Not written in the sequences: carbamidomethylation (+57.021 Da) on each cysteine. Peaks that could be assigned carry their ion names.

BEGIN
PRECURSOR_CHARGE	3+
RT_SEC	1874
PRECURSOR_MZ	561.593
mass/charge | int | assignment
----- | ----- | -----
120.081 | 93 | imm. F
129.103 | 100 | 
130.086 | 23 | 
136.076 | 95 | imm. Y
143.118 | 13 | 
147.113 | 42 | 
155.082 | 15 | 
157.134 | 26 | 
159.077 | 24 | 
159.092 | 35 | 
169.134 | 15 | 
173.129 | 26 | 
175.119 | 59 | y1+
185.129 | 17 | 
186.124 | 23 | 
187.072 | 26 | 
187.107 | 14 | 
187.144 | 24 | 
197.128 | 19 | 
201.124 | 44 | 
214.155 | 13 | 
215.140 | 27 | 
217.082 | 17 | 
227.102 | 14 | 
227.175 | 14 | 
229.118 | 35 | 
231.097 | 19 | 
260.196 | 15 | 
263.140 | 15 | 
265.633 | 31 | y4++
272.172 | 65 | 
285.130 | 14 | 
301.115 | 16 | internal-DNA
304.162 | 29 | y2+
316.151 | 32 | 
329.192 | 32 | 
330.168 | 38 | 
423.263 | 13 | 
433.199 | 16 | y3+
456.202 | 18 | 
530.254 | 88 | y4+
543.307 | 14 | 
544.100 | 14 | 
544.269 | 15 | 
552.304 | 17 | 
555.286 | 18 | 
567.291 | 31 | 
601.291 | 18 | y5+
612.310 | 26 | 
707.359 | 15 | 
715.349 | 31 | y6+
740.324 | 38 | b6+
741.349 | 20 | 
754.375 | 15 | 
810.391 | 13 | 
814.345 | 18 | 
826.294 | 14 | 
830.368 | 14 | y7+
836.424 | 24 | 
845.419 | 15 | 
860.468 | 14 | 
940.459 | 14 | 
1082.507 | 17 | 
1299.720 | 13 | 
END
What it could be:
1. FKDYADIDNAPEER, probability 0.99
PTMs: none; Calculated monoisotopic mass: 1681.7584 Da; Intensity explained: 31%; Observed mass: 1681.757 Da; Residues whose order the peaks leave open: F1-D6

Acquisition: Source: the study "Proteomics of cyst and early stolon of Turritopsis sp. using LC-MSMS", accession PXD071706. Conditions of this sample: organism: Turritopsis sp; material: cyst; treatment: mechanical injury. The proteins had been digested by trypsin. These are HCD spectra acquired on LTQ Orbitrap.